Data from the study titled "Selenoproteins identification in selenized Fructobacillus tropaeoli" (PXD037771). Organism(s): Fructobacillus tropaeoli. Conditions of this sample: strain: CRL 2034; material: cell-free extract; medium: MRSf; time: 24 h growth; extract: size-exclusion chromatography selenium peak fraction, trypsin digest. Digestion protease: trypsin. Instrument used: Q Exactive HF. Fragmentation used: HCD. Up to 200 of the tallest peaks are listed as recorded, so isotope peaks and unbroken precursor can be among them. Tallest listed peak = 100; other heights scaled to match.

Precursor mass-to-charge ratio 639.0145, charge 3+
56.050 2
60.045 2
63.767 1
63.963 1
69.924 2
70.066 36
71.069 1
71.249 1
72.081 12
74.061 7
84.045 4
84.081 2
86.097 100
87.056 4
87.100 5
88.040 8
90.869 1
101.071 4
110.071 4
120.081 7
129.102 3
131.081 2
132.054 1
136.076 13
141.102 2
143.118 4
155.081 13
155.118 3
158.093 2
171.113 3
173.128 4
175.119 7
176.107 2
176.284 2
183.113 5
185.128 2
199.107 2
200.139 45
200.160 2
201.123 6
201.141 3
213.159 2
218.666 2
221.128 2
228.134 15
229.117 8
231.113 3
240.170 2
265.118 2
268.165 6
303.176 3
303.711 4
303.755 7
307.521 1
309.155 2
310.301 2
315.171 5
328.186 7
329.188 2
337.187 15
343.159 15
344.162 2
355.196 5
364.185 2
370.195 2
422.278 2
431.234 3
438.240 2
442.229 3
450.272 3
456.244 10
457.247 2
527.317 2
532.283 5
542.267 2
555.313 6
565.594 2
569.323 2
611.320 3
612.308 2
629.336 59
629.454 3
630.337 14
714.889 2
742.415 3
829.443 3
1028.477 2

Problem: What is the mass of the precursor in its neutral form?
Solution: 1914.022 Da. Working: subtract the proton mass 1.00728 from the m/z, then multiply by 3.

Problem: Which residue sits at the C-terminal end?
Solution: It is arginine (R).

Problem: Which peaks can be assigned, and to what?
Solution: 60.05 Imm-S | 70.07 Imm-P | 71.07 Imm-P isotope | 72.08 Imm-V | 74.06 Imm-T | 84.05 Imm-Q-NH3 | 86.10 Imm-L/I | 87.06 a1 | 87.10 Imm-L/I isotope | 88.04 Imm-D | 101.07 Imm-Q | 136.08 Imm-Y | 143.12 internal GL-CO | 155.08 internal PG | 158.09 y1-NH3 | 171.11 internal GL | 173.13 internal LS-CO | 175.12 y1 | 183.11 internal LS-H2O | 199.11 internal TP | 200.14 a2 | 201.12 internal LS | 201.14 a2 isotope | 213.16 internal LV | 228.13 b2 | 229.12 internal ID | 265.12 internal YT | 268.17 internal PGL | 303.18 y2 | 315.17 y5++ | 328.19 internal DLV | 329.19 internal DLV isotope | 343.16 b3 | 344.16 b3 isotope | 355.20 internal PGLS | 364.19 internal VYT | 431.23 y3 | 456.24 b4 | 457.25 b4 isotope | 527.32 a5 | 532.28 y4 | 555.31 b5 | 611.32 y5-H2O | 612.31 y5-NH3 | 629.34 y5 | 630.34 y5 isotope | 742.42 y6 | 829.44 y7

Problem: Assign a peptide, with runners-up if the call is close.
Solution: NIDLVYTPGLSLPTQQR
Estimated confidence: 99%